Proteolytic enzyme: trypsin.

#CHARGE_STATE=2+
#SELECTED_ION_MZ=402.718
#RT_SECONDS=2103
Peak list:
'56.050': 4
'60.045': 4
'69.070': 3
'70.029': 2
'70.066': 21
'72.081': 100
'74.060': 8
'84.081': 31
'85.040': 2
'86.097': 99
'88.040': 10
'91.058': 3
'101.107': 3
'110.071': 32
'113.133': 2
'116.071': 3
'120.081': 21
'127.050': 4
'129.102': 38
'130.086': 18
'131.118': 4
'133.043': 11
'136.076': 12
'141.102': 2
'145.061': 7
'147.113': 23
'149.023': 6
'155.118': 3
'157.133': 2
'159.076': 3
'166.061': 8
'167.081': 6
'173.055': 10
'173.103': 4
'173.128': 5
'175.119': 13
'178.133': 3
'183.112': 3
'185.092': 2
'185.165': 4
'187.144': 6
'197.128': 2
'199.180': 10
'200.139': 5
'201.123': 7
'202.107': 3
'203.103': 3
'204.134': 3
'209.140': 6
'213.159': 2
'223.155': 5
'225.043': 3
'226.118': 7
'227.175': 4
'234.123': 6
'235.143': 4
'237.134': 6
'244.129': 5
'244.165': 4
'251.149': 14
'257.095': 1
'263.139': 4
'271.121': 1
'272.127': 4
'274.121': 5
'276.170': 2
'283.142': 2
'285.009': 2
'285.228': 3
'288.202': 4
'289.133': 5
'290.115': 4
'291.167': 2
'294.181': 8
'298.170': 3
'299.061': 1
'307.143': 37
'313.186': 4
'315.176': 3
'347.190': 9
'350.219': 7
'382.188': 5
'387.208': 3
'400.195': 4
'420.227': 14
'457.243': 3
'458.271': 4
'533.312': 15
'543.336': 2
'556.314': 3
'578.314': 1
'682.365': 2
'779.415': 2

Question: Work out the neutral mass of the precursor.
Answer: Take the m/z, subtract 1.00728, multiply what remains by 2, and you get 803.421 Da.

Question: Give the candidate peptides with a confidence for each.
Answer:
* DGVLLC[+57.0215]K - 99%

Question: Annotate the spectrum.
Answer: 72.081 -> imm V, 84.081 -> imm K-17, 86.097 -> imm L/I, 88.040 -> a(1), 101.107 -> imm K, 129.102 -> y(1)-18, 130.086 -> y(1)-17, 133.043 -> imm C(cam), 145.061 -> a(2), 147.113 -> y(1), 173.055 -> b(2), 185.165 -> internal VL-28, 199.180 -> internal LL-28, 213.159 -> internal VL, 227.175 -> internal LL, 244.129 -> a(3), 272.127 -> b(3), 274.121 -> internal LC[+57.0215], 289.133 -> y(2)-18, 290.115 -> y(2)-17, 307.143 -> y(2), 387.208 -> internal LLC[+57.0215], 420.227 -> y(3), 533.312 -> y(4)

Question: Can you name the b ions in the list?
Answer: b2 and b3.